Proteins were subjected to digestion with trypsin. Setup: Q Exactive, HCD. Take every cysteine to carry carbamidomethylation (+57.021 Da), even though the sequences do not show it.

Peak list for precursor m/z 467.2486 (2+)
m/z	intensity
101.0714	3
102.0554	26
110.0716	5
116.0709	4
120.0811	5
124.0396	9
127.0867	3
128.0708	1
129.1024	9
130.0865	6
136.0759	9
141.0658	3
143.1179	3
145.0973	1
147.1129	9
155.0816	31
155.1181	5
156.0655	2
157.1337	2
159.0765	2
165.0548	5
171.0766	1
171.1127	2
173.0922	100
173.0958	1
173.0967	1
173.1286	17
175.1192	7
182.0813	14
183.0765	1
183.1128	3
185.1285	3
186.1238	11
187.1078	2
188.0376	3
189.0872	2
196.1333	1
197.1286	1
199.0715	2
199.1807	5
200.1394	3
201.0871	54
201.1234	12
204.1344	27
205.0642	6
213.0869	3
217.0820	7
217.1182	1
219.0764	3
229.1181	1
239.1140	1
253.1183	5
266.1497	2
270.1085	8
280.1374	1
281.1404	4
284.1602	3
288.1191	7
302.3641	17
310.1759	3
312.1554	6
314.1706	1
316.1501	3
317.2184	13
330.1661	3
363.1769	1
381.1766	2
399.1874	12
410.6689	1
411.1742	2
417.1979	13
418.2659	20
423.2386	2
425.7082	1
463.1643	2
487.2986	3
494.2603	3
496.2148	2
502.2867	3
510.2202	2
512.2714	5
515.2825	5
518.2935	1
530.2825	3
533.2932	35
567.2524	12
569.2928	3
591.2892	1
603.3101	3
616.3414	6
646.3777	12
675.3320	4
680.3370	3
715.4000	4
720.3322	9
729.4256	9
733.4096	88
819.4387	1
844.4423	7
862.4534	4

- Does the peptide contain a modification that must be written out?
  No reportable modification.

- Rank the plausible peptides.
    AESIDTLGK [secure, 99%]

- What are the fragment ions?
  {"immonium E": 102.0554, "y1-H2O": 129.1024, "y1-NH3": 130.0865, "int LG-CO": 143.1179, "y1": 147.1129, "int LG": 171.1127, "a2": 173.0922, "b2-H2O": 183.0765, "y2-H2O": 186.1238, "y2-NH3": 187.1078, "int ES-CO": 189.0872, "int ES-H2O": 199.0715, "b2": 201.0871, "y4-NH3++": 201.1234, "y2": 204.1344, "int ES": 217.0820, "int ID": 229.1181, "b3-H2O": 270.1085, "b3": 288.1191, "int ESI-H2O": 312.1554, "int SID": 316.1501, "y3": 317.2184, "int ESI": 330.1661, "int SIDT": 417.1979, "y4": 418.2659, "y5-H2O": 515.2825, "y5": 533.2932, "y6": 646.3777, "y7-H2O": 715.4000, "y7": 733.4096, "y8-H2O": 844.4423, "y8": 862.4534}

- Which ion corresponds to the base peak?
  Peak at m/z 173.0922, assigned a2: the first 2 residues (AE), charge 1+, minus CO.

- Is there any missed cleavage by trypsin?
  Zero missed sites.

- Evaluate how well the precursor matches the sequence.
  Theory gives m/z 467.2480; the error is then +1.3 ppm.

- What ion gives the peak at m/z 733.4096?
  The ion at m/z 733.4096 is y7, corresponding to the last 7 residues (SIDTLGK), charge 1+.